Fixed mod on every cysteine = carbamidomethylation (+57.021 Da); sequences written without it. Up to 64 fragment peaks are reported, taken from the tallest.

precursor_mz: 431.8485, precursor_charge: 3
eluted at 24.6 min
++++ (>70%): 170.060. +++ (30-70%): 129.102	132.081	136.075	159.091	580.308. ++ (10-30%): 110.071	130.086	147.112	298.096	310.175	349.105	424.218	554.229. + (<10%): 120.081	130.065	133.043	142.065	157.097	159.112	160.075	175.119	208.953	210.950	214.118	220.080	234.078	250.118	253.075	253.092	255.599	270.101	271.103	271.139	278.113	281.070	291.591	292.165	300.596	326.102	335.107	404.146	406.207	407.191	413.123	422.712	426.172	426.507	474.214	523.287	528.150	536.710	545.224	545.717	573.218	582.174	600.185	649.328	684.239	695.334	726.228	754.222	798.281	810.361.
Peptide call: WCHDN(+0.98)GVNYK
Posterior probability: 0.99
Molecular formula: C56H76N16O18S
Theoretical neutral mass: 1292.5244 Da
Mass error: -0.6 ppm
Explained intensity: 59%
Neutral mass: 1292.524 Da
Stretches of unproven order: none
Interpreted peaks: 110.071 [imm. H], 129.102 [y1-H2O], 130.086 [y1-NH3], 133.043 [imm. C(cam)], 136.075 [imm. Y], 147.112 [y1], 157.097 [int GV], 159.091 [imm. W], 214.118 [int VN], 250.118 [int NY-CO], 253.092 [int HD], 270.101 [int CH-CO], 271.139 [int GVN], 278.113 [int NY], 292.165 [y2-H2O], 298.096 [int CH], 310.175 [y2], 349.105 [b5-NH3++], 406.207 [y3-H2O], 407.191 [y3-NH3], 413.123 [int CHD], 424.218 [y3], 426.172 [p-NH3+++], 426.507 [p-NH3+++ isotope], 474.214 [y8++], 523.287 [y4], 528.150 [int CHDN(+0.98)], 545.224 [y9-H2O++], 545.717 [y9-NH3++], 554.229 [y9++], 580.308 [y5], 695.334 [y6], 754.222 [b6-NH3], 810.361 [y7]

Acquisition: This one is from Homo sapiens. Peptides were generated by digestion with trypsin. The peptide ions were fragmented by HCD.